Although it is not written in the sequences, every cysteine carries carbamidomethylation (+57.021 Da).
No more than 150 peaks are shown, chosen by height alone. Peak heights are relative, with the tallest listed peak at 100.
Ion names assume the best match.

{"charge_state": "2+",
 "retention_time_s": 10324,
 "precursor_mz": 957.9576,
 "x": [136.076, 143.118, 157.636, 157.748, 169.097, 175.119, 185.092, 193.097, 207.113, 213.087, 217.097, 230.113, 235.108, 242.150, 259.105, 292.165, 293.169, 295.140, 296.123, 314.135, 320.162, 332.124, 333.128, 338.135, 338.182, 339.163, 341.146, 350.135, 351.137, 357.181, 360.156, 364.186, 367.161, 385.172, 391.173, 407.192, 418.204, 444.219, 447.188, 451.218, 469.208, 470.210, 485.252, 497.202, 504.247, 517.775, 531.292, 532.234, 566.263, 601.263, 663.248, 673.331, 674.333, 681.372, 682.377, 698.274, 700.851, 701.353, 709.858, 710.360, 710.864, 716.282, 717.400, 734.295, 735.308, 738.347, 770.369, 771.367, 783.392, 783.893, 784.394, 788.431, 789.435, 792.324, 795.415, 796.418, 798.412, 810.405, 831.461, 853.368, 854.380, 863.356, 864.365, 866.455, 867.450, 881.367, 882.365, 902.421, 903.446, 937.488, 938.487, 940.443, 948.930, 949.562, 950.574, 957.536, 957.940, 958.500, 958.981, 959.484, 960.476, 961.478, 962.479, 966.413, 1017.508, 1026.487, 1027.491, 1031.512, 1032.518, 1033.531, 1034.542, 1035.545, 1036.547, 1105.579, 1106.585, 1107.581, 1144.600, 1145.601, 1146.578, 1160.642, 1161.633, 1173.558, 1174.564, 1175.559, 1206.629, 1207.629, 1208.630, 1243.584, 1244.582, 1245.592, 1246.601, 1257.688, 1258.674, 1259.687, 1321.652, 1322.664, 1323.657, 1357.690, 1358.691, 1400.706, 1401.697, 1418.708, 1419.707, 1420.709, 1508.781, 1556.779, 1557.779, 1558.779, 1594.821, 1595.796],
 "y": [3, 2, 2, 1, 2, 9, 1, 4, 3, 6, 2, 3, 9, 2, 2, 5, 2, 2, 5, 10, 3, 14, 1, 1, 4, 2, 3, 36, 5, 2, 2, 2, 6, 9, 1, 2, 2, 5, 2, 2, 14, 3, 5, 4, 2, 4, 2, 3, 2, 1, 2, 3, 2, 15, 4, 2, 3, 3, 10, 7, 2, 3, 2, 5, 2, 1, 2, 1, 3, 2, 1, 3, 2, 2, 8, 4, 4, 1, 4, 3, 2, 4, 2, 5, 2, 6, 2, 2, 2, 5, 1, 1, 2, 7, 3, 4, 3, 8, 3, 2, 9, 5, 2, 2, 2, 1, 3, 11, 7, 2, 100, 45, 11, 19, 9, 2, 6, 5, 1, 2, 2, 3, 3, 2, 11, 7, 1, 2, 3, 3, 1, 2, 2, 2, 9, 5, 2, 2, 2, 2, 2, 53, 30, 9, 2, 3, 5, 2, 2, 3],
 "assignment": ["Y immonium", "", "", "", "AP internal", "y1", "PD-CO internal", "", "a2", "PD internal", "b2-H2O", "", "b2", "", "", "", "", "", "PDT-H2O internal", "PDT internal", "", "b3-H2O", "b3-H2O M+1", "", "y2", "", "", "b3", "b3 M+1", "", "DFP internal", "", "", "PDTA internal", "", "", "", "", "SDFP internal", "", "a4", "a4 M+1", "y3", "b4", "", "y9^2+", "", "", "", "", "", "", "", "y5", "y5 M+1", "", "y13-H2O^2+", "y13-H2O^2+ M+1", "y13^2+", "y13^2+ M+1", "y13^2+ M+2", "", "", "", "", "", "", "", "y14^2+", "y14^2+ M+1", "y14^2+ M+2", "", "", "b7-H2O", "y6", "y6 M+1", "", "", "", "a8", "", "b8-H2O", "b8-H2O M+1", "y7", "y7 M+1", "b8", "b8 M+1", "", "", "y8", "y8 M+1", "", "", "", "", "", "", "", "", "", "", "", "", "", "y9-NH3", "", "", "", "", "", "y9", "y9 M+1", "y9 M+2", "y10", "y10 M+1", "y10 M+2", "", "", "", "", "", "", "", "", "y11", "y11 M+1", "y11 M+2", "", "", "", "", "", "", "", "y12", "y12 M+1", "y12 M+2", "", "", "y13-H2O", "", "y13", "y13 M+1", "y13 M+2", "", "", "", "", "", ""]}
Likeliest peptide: FSDFPDTAPAANPVFYR, probability 99%
Modifications: none
Molecular formula: C90H123N21O26
Error: +3.0 ppm

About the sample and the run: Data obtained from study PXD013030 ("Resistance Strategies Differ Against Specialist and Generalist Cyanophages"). Sample conditions: organism: Synechococcus; treatment: cyanophage infection. The peptides result from digestion with trypsin. Data were collected with HCD fragmentation on Q Exactive.